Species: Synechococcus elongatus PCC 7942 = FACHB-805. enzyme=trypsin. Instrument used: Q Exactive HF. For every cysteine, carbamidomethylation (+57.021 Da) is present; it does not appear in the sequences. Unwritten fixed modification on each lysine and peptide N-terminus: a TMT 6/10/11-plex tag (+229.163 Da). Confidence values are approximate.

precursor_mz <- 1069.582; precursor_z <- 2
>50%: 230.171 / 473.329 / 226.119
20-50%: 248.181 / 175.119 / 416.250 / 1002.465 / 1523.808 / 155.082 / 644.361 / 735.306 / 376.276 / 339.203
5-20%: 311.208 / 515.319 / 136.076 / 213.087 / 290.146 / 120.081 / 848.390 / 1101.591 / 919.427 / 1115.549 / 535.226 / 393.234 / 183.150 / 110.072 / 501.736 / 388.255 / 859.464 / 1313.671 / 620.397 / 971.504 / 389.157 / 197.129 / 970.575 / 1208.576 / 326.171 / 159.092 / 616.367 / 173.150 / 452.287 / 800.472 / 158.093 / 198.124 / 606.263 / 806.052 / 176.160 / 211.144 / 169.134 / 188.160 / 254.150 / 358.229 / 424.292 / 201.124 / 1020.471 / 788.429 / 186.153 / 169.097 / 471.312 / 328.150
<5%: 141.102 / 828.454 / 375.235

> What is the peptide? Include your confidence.
WVEPTELSEFAFPK (99%)

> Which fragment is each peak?
y1: 376.276
y2: 473.329
y3: 620.397
b1: 416.250
b2: 515.319
b3: 644.361
b6: 971.504
a1: 388.255
a3: 616.367
int. VEP: 326.171
int. EPT: 328.150
F immonium: 120.081
W immonium: 159.092
tag ion: 230.171

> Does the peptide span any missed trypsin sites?
None were missed.